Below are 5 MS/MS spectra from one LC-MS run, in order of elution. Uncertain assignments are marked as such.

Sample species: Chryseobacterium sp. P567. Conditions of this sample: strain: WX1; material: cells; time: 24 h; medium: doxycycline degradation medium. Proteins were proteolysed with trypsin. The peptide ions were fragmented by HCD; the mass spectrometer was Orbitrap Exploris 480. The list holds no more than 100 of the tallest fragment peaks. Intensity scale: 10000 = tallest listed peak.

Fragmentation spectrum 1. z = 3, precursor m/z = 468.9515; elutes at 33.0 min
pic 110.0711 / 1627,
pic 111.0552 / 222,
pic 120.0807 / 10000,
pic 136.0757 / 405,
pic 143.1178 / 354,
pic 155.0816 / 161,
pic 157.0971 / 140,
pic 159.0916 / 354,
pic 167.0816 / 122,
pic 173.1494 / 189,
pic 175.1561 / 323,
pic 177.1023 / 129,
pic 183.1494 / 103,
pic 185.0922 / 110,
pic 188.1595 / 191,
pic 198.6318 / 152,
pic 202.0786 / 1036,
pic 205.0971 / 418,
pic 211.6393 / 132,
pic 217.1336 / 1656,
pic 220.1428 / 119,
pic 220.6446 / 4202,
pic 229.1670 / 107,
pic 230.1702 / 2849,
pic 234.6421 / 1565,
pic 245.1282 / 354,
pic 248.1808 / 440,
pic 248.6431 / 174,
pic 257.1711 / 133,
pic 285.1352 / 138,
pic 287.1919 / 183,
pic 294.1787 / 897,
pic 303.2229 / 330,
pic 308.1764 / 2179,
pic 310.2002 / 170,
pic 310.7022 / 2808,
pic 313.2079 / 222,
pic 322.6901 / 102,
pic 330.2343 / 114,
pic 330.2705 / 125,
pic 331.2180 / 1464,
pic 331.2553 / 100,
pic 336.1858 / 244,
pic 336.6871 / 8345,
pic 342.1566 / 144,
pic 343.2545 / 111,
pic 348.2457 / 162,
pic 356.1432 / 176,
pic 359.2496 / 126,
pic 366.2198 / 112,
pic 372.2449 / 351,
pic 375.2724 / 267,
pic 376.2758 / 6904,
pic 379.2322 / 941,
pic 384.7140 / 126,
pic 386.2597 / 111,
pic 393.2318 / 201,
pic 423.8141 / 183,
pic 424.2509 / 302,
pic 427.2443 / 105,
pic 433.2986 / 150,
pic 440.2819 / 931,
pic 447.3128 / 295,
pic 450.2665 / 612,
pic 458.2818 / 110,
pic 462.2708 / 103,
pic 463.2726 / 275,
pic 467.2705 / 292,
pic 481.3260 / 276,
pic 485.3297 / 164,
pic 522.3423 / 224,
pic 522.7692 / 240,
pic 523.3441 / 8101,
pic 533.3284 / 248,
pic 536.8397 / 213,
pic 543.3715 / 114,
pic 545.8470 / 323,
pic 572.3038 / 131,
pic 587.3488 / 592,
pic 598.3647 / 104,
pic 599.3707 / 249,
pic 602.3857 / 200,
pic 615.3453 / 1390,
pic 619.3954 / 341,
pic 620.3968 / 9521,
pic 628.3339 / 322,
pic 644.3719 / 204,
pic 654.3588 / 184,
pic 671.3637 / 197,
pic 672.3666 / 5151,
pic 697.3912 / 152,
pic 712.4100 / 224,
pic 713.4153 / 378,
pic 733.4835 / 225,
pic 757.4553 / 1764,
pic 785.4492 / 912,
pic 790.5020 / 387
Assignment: [TMT6plex]-THFGLPFK[TMT6plex] [firm, 99%]
Annotation: immonium H 110.0711, immonium F 120.0807, int. FG-CO 177.1023, int. FG 205.0971, int. PF-CO 217.1336, whole tag 230.1702, b2++ 234.6421, int. PF 245.1282, int. HF 285.1352, a1 303.2229, b3++ 308.1764, y3++ 310.7022, b1 331.2180, b4++ 336.6871, int. HFG 342.1566, y1-NH3 359.2496, y1 376.2758, b5++ 393.2318, a2 440.2819, b2-H2O 450.2665, precursor-NH3+++ 463.2726, y2 523.3441, a3 587.3488, y3-H2O 602.3857, b3 615.3453, y3 620.3968, a4 644.3719, b4-H2O 654.3588, b4 672.3666, y4 733.4835, a5 757.4553, b5 785.4492, y5 790.5020

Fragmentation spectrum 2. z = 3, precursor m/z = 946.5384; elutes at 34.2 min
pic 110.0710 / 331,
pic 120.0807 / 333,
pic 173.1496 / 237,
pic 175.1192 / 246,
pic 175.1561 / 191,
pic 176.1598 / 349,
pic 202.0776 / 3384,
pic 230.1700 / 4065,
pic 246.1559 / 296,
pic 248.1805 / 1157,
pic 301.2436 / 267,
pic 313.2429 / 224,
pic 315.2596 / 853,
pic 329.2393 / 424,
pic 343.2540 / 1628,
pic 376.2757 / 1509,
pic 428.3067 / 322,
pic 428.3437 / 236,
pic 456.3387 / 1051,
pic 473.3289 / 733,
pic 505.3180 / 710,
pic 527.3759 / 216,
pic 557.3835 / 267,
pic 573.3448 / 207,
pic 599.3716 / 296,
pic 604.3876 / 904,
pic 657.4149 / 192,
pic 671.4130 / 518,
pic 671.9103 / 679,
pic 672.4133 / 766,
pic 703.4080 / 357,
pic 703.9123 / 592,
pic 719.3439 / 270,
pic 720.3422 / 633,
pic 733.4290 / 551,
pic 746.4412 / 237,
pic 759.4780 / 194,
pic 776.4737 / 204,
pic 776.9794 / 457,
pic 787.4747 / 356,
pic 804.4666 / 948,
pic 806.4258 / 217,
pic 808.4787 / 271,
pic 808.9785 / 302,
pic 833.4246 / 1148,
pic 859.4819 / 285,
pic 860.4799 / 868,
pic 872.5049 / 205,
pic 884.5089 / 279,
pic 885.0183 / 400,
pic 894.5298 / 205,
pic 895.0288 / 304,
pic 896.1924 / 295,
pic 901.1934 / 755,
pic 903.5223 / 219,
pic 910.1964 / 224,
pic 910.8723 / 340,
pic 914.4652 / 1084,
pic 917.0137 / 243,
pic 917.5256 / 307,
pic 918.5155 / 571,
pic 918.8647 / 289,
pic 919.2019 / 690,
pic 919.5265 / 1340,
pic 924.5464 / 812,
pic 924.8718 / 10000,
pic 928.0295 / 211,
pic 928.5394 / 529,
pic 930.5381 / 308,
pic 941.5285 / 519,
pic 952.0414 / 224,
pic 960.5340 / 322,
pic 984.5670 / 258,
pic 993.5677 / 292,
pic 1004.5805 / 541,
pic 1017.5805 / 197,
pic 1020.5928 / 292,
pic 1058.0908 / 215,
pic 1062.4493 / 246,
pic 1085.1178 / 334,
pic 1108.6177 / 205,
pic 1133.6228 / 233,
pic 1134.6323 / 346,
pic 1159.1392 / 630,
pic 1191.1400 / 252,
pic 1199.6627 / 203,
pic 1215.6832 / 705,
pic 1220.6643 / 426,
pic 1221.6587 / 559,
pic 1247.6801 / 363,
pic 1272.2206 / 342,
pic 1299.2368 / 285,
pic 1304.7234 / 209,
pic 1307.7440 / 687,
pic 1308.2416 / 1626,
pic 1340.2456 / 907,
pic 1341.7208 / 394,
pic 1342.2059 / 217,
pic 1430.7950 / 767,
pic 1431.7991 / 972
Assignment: [TMT6plex]-IITTEM[Oxidation]NK[TMT6plex]PISESIAEVEK[TMT6plex] selected as M+2 [good, 85%]; alternatively [TMT6plex]-IITTEM[Oxidation]N[Deamidated]K[TMT6plex]PISESIAEVEK[TMT6plex] selected as M+1 [speculative, 10%]
The extra dalton could be deamidation or an isotope peak.
Annotation for the first candidate: whole tag 230.1700, a1 315.2596, b1 343.2540, y1 376.2757, a2 428.3437, b2 456.3387, y2 505.3180, b3 557.3835, y3 604.3876, b8++ 703.4080, b8++ 13C 703.9123, y4 733.4290, a5 759.4780, b5 787.4747, y5 804.4666, b10++ 808.4787, b10++ 13C 808.9785, y12++ 894.5298, y12++ 13C 895.0288, y7 1004.5805, y8 1133.6228, y8 13C 1134.6323, y9 1220.6643, b18-H2O++ 1221.6587, y11 1430.7950, y11 13C 1431.7991

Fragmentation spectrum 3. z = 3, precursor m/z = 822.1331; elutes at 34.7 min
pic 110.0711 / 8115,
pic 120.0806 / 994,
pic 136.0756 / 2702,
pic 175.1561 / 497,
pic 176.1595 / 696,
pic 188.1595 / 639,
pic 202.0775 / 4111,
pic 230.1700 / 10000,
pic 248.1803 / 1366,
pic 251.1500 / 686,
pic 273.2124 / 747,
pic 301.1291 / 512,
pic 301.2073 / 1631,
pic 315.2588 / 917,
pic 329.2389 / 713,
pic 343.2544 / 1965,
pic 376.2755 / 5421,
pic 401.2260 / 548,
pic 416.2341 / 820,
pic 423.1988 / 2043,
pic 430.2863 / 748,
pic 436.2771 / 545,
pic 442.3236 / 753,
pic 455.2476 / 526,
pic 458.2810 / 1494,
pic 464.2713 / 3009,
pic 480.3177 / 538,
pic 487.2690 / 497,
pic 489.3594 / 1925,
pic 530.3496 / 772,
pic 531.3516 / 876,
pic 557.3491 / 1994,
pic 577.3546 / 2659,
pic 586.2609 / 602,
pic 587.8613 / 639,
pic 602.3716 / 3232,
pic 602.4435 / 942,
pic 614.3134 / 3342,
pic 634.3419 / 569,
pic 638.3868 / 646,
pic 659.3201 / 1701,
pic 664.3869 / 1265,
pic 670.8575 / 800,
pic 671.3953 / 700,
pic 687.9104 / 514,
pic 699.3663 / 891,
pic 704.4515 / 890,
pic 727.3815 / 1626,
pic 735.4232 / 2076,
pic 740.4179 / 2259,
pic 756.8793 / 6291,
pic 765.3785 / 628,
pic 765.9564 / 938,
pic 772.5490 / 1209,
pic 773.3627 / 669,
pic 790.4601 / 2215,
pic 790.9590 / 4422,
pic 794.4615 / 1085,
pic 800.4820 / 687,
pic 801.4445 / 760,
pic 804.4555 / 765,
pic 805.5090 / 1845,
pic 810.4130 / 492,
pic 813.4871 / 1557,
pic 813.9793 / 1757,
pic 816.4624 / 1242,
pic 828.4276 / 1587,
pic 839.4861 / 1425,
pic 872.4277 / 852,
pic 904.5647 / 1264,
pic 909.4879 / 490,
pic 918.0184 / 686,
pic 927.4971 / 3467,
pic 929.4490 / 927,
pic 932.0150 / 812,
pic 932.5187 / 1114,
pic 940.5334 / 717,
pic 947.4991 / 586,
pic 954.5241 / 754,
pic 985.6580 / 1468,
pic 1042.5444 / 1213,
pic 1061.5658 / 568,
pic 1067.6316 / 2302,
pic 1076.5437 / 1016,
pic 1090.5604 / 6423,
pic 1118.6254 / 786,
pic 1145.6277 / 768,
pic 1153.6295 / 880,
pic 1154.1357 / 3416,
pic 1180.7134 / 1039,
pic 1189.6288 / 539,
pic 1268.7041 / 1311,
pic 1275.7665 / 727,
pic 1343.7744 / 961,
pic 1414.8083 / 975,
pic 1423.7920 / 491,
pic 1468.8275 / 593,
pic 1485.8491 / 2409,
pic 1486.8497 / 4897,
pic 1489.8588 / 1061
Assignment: [TMT6plex]-IVN[Deamidated]NFEEITTNK[TMT6plex]PEK[TMT6plex] [firm, 98%]
Annotation: immonium F 120.0806, whole tag 230.1700, a1 315.2588, b1 343.2544, y1 376.2755, b2 442.3236, y4++ 480.3177, b3 557.3491, y6++ 587.8613, y3 602.3716, y7++ 638.3868, b4 671.3953, precursor-NH3+++ 816.4624, b12++ 932.0150, b12++ 13C 932.5187, b6 947.4991, y12++ 954.5241, y14++ 1061.5658, b7 1076.5437, b8 1189.6288, y7 1275.7665

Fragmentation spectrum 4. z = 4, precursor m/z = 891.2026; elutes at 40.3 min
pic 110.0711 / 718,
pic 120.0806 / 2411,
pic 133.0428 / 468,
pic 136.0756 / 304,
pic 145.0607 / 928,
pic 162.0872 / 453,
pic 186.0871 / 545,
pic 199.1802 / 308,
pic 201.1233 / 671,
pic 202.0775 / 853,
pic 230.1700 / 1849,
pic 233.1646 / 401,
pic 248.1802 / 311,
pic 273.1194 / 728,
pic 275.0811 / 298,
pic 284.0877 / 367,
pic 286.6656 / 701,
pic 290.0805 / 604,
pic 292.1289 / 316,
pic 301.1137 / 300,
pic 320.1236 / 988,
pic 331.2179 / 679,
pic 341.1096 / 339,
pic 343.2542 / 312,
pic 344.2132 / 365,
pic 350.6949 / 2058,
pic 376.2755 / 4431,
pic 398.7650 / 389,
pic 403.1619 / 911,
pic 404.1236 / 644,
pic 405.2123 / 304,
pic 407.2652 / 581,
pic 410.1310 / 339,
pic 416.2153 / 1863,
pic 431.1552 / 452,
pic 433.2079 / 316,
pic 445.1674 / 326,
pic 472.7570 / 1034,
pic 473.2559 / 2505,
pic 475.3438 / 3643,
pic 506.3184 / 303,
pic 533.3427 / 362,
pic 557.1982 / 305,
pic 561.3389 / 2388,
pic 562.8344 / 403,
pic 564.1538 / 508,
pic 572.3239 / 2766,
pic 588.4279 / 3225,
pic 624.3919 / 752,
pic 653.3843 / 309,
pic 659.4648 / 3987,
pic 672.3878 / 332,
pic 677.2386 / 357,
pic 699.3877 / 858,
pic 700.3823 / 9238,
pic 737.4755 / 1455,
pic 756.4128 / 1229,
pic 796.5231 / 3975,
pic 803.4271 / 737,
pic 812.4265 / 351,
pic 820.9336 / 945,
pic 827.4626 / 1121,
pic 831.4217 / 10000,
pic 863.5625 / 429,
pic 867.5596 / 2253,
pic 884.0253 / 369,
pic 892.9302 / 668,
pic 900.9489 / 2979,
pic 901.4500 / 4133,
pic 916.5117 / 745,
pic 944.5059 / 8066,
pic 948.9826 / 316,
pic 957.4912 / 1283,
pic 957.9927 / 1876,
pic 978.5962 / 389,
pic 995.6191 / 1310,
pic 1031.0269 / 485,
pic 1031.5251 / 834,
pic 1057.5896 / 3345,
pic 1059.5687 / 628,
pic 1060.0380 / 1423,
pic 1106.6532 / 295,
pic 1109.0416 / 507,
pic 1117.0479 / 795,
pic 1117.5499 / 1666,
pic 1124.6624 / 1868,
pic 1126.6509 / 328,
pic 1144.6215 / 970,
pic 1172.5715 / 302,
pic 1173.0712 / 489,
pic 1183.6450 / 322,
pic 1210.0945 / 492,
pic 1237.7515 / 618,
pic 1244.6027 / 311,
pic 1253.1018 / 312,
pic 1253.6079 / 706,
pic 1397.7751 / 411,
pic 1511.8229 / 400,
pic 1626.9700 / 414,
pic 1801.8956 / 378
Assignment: [TMT6plex]-NEVQMLISGQN[Deamidated]GFIC[Carbamidomethyl]ENC[Carbamidomethyl]IEQAHAIVK[TMT6plex] [good, 90%]
Annotation: immonium H 110.0711, immonium F 120.0806, immonium C(cam) 133.0428, int. SG 145.0607, int. GQ 186.0871, int. IS 201.1233, whole tag 230.1700, int. SGQ 273.1194, int. NC[Carbamidomethyl] 275.0811, int. C[Carbamidomethyl]E 290.0805, int. GQN[Deamidated] 301.1137, int. N[Deamidated]GF 320.1236, b1 344.2132, y1 376.2755, y5++ 398.7650, int. IC[Carbamidomethyl]E 403.1619, int. C[Carbamidomethyl]EN 404.1236, int. N[Deamidated]GFI 433.2079, b2 473.2559, y2 475.3438, y8++ 562.8344, int. C[Carbamidomethyl]ENC[Carbamidomethyl] 564.1538, b3 572.3239, y3 588.4279, y4 659.4648, a4 672.3878, y10++ 699.3877, b4 700.3823, y11++ 756.4128, y5 796.5231, a5 803.4271, y12-NH3++ 812.4265, y12++ 820.9336, b5 831.4217, y6 867.5596, y13++ 900.9489, y13++ 13C 901.4500, a6 916.5117, b6 944.5059, y14-NH3++ 948.9826, y14++ 957.4912, y14++ 13C 957.9927, y7-NH3 978.5962, y7 995.6191, y15++ 1031.0269, y15++ 13C 1031.5251, b7 1057.5896, y8-H2O 1106.6532, y17++ 1117.0479, y17++ 13C 1117.5499, y8 1124.6624, b8 1144.6215, y18-NH3++ 1172.5715, y18-NH3++ 13C 1173.0712, y9 1237.7515, y20-NH3++ 1244.6027, y20++ 1253.1018, y20++ 13C 1253.6079, y10 1397.7751, y11 1511.8229

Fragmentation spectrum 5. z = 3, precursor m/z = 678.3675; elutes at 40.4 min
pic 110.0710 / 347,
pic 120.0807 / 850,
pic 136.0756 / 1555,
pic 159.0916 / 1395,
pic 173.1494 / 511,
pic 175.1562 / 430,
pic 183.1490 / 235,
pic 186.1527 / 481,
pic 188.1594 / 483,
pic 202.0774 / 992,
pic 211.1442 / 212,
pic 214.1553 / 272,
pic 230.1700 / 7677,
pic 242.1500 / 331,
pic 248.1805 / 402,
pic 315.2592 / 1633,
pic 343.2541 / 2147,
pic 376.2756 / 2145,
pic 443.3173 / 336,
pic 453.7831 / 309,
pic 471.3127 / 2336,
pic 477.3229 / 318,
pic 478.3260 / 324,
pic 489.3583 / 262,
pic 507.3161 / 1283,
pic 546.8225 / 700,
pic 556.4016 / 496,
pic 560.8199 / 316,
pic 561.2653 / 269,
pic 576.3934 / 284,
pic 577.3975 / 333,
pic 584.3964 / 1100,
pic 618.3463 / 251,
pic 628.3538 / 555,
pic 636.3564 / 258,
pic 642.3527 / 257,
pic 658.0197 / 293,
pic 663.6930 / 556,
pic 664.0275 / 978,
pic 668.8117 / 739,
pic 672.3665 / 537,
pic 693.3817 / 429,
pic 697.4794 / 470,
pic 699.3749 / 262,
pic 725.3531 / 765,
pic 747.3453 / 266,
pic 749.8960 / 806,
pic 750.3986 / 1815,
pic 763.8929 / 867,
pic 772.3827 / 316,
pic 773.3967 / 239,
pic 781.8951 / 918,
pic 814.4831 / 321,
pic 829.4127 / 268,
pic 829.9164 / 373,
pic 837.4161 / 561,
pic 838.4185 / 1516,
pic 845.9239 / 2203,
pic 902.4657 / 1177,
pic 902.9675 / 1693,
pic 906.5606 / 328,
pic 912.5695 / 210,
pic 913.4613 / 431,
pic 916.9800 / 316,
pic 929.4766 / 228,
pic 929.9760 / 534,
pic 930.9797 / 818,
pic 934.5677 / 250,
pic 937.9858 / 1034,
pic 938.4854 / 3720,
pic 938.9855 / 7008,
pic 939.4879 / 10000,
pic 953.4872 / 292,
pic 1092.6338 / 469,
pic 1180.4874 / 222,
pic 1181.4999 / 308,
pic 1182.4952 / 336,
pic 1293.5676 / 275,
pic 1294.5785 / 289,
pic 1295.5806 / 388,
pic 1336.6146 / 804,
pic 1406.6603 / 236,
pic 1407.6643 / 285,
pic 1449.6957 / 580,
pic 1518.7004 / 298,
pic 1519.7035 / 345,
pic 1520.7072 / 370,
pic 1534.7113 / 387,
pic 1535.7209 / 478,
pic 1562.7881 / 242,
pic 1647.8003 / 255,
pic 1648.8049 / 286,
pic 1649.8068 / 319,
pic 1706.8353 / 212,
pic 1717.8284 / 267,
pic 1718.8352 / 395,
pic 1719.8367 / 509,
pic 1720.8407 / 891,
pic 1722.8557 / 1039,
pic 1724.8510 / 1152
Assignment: no confident match